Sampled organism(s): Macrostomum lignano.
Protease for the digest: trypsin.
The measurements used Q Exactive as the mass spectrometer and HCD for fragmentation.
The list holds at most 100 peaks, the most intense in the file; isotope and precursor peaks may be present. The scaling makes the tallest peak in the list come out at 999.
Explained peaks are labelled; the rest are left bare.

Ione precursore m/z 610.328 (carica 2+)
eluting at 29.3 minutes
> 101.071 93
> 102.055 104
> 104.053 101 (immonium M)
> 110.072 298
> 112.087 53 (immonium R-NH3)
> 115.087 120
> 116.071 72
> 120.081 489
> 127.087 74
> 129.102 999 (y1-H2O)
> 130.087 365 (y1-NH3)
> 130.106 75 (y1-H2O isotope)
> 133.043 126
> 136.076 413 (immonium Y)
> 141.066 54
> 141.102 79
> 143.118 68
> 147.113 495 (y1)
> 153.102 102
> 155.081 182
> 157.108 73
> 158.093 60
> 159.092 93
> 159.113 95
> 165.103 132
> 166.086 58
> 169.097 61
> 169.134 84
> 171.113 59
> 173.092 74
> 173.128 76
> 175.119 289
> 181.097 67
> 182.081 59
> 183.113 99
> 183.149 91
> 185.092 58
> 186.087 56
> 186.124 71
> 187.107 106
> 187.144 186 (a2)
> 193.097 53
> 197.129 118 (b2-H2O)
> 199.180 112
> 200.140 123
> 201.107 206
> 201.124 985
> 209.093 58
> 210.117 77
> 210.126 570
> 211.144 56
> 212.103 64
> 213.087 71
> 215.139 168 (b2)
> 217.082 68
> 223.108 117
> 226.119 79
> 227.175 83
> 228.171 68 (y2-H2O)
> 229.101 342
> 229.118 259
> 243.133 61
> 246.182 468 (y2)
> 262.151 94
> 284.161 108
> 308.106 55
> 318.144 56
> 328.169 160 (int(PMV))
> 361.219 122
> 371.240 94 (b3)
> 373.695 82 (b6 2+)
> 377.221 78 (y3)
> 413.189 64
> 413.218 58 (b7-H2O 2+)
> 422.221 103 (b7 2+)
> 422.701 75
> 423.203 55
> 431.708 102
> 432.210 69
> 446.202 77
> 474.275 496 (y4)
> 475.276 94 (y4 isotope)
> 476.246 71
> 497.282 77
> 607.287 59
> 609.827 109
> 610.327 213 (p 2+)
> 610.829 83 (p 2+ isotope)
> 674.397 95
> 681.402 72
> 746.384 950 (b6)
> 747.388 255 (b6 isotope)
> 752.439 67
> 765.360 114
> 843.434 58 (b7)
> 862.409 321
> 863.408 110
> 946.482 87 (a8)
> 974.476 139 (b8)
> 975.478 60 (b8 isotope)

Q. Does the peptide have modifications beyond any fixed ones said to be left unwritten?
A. None.

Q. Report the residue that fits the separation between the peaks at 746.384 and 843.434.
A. The separation is 97.050, consistent with proline (P) at residue mass 97.053.

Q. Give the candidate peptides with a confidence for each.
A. TIRYPDPMVK
Posterior probability: 0.99

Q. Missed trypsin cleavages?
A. The missed-cleavage count is 1, with no cut after R3.

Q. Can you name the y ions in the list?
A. y1, y2, y3 and y4.

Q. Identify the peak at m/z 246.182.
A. The peak at m/z 246.182 comes from y2, that is, the last 2 residues (VK), charge 1+.

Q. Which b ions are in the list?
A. b2, b3, b6, b7 and b8.